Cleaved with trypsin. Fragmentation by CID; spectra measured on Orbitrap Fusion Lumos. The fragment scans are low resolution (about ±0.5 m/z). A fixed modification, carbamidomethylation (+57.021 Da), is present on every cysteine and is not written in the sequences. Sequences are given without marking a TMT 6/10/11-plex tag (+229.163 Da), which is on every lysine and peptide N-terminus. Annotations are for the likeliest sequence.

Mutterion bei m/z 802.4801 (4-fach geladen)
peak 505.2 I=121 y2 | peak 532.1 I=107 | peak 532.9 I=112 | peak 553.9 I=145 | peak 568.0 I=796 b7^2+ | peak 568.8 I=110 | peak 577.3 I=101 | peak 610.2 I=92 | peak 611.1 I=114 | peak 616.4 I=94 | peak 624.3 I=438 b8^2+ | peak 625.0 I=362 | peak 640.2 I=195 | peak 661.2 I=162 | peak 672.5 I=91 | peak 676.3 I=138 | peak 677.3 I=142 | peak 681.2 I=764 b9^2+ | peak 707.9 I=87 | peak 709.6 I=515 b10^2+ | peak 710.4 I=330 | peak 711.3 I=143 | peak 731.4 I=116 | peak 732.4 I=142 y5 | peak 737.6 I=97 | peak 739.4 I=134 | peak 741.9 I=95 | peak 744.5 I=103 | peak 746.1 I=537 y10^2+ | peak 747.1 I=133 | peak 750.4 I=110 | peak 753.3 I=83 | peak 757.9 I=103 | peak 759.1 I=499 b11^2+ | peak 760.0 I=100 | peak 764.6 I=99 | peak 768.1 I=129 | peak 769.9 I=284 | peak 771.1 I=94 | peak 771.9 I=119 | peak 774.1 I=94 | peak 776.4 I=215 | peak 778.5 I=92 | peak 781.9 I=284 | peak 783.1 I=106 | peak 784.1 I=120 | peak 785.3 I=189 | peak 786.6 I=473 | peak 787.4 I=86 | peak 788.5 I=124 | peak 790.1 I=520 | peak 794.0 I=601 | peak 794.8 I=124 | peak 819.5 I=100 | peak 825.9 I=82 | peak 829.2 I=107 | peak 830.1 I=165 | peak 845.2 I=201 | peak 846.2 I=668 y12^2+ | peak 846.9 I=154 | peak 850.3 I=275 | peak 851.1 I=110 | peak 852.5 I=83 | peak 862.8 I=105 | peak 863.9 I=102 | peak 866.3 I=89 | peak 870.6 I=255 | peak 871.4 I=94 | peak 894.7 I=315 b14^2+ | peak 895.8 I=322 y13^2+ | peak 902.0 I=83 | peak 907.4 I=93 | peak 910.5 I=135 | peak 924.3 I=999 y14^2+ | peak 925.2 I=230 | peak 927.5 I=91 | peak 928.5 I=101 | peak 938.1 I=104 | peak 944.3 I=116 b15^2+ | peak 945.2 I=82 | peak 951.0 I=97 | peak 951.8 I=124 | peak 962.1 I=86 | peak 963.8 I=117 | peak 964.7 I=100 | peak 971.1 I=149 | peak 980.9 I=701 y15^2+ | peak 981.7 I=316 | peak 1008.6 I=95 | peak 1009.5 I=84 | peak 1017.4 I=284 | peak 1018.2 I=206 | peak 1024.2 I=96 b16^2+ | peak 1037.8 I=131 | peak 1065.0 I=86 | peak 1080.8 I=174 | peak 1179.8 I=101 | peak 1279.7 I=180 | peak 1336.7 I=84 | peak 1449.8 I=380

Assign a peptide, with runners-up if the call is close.
SKFGANAILGVSLAVCKAGAVEK (very high)

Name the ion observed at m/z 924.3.
The peak at m/z 924.3 is y14^2+: the last 14 residues (GVSLAVCKAGAVEK), charge 2+.

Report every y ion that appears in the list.
y2, y5, y10, y12, y13, y14 and y15.

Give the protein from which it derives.
Alpha-enolase (Eno1, P04764), residues 104 to 126; the same sequence is also encoded elsewhere (other genes: 4).